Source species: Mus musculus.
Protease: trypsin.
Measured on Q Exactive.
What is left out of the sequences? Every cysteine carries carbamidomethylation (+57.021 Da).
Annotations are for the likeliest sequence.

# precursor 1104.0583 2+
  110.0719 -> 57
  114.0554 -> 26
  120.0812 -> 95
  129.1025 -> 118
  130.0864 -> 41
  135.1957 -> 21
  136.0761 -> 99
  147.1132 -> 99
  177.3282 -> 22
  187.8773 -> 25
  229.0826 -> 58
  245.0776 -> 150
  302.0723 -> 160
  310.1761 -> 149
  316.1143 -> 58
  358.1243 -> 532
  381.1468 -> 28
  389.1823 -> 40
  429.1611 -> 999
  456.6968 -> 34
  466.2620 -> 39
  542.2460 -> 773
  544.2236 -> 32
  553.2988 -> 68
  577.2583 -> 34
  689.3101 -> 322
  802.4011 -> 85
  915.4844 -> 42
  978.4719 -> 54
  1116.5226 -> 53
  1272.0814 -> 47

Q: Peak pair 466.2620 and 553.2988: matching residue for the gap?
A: The difference is 87.0368, which corresponds to serine (S), residue mass 87.0320.

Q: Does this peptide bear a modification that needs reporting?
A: Reportable modification: yes; acetylation on the N-terminus and oxidation on M13.

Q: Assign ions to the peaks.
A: 147.11: y1 +K, 310.18: y2 +Y, 466.26: y4 +GV, 553.30: y5 +S, 114.06: b1 +(+42.01)-A, 229.08: b2 +D, 358.12: b3 +E, 429.16: b4 +A, 542.25: b5 +L, 689.31: b6 +F, 802.40: b7 +L, 915.48: b8 +L, 129.10: y1-H2O, 130.09: y1-NH3, 245.08: internal-DE, 316.11: internal-DEA, 110.07: imm H, 120.08: imm F, 136.08: imm Y

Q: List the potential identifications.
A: {"(+42.01)-ADEALFLLLHNEM(+15.99)VSGVYK": "98%"}